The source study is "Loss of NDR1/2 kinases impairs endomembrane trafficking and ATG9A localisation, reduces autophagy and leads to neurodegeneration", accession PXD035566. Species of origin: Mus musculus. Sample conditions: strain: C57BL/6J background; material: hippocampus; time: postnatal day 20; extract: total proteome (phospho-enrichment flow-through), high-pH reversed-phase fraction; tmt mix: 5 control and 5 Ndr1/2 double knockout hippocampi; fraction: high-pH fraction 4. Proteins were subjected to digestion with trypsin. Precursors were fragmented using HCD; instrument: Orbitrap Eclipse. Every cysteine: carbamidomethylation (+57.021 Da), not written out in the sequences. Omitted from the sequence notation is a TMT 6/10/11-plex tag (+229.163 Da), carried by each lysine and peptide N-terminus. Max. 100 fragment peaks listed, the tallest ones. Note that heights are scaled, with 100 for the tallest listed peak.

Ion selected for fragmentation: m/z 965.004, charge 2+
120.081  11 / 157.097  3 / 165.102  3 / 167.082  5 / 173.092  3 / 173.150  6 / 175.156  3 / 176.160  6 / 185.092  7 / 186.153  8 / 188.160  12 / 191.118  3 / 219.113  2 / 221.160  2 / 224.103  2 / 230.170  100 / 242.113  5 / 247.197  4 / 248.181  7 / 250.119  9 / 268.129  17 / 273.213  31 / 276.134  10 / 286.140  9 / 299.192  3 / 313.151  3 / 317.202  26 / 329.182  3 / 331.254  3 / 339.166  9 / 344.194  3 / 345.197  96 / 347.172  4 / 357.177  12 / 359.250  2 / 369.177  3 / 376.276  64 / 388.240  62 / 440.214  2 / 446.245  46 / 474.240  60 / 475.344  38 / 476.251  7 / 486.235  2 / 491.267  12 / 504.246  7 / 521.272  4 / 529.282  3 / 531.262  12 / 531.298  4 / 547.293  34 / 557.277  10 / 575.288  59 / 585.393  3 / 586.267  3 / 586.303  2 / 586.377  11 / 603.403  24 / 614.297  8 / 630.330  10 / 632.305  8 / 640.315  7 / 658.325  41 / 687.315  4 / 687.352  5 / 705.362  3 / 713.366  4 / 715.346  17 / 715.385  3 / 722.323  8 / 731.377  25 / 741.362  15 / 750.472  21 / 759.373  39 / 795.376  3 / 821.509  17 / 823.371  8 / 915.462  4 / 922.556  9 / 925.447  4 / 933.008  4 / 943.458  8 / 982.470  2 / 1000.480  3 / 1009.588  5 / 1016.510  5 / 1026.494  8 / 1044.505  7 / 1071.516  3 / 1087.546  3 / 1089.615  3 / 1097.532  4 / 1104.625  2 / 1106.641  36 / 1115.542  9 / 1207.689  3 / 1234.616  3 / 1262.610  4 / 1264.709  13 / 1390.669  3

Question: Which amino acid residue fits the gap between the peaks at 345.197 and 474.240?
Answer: The separation is 129.043, consistent with glutamate (E) at residue mass 129.043.

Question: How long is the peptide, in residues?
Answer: 13 residues long.

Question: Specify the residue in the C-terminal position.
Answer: Lysine (K)

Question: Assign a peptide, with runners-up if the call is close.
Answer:
1) DETM[Oxidation]TPSTAFQVK | 99%

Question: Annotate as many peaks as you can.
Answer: intact tag = 230.17, b1 = 345.20, y1 = 376.28, b2 = 474.24, b3 = 575.29, a2 = 446.25, b4-CH4SO = 658.33, b5-CH4SO = 759.37, y2 = 475.34, y8 = 1106.64, a3 = 547.29, a1 = 317.20, y3 = 603.40, y4 = 750.47, internal-TPS-H2O = 268.13, y5 = 821.51, internal-PSTA = 357.18, y3-NH3 = 586.38, imm. F = 120.08, b3-H2O = 557.28, internal-FQ = 276.13, y6 = 922.56, b9-CH4SO = 1115.54, internal-TPS = 286.14, b4 = 722.32, b7-CH4SO = 943.46, b5 = 823.37, internal-PSTAFQ = 632.31, internal-PSTAF = 504.25, internal-PS = 185.09, b8-CH4SO = 1044.51, internal-PS-H2O = 167.08, y7 = 1009.59, b10-CH4SO = 1262.61, internal-AFQ = 347.17, prec-CH4SO 2+ = 933.01, y9 = 1207.69, b11-CH4SO = 1390.67, y3-H2O = 585.39, a5 = 795.38, internal-AF-CO = 191.12, internal-PS-CO = 157.10, y8-NH3 = 1089.62, internal-TA = 173.09, y1-NH3 = 359.25, internal-AF = 219.11

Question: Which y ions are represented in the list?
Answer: y1, y2, y3, y4, y5, y6, y7, y8 and y9.

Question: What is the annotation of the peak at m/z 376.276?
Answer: You are looking at y1 at m/z 376.276, which corresponds to the last residue (K), charge 1+.